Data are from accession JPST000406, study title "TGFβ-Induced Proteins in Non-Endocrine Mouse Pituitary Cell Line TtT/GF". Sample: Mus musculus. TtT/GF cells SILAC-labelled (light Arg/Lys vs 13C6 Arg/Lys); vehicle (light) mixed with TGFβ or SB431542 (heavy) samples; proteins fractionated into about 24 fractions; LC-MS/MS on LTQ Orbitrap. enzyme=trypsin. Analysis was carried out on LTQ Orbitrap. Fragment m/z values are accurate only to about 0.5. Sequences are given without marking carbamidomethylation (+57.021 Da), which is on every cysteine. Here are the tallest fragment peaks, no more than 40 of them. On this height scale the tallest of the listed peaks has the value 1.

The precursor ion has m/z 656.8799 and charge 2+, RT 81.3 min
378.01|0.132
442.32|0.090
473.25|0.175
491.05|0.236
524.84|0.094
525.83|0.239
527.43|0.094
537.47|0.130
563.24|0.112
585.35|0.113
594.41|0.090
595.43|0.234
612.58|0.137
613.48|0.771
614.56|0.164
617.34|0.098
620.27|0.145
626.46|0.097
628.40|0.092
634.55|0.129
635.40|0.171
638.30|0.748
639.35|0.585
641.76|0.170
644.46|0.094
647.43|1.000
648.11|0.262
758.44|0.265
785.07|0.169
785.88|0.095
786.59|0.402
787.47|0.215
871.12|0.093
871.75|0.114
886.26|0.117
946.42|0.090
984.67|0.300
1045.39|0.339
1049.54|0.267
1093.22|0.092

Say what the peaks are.
595.43 [y5]; 758.44 [y6]; 871.75 [y7]; 984.67 [y8]; 442.32 [b5]; 946.42 [b9]; 1045.39 [b10]; 537.47 [b6-18]; 647.43 [prec-18^2+]

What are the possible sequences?
1. ATGVLLYDLVSR[Label:13C(6)] (99%)